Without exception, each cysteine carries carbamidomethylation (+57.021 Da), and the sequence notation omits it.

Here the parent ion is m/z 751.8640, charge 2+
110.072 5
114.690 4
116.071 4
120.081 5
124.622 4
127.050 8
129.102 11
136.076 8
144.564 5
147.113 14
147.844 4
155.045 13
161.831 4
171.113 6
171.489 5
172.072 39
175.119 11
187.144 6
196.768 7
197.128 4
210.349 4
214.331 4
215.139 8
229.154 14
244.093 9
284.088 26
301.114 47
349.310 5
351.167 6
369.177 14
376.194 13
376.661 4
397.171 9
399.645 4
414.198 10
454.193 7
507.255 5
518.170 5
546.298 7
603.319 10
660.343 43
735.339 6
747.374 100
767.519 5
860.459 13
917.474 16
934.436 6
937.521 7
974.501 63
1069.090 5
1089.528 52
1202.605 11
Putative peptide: GNELDGGLSGGGLSGGR (confidence 0.99)
Modified residues: none; Chemical formula: C59H99N21O25; Monoisotopic mass: 1501.7121 Da; Matched intensity: 70%; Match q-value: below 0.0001; Source protein: EMILIN-1 (LOC127351004, A0A8C4HRE7); Residues: 278-294; Protein's organism: Dicentrarchus labrax; Neutral mass: 1501.713 Da; Order taken from the database: G1-N2, G12-L13, S14-G16
Fragment matches:
b2-NH3+: 155.045
internal-GL: 171.113
b2+: 172.072
y1+: 175.119
internal-NE: 244.093
b3-NH3+: 284.088
b3+: 301.114
y4+: 376.194
b4-NH3+: 397.171
b4+: 414.198
y6+: 546.298
y7+: 603.319
y8+: 660.343
y9+: 747.374
y10+: 860.459
y11+: 917.474
y12+: 974.501
y13+: 1089.528
y14+: 1202.605

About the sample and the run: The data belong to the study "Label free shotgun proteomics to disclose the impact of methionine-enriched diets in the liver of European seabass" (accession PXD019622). The analysed material came from Dicentrarchus labrax. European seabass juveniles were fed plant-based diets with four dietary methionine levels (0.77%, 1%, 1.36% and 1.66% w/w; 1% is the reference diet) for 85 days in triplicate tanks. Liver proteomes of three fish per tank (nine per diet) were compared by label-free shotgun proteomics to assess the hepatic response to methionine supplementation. Sample conditions: material: liver; time: 85 days of feeding. For digestion, trypsin was used. Instrument for these spectra: Q Exactive.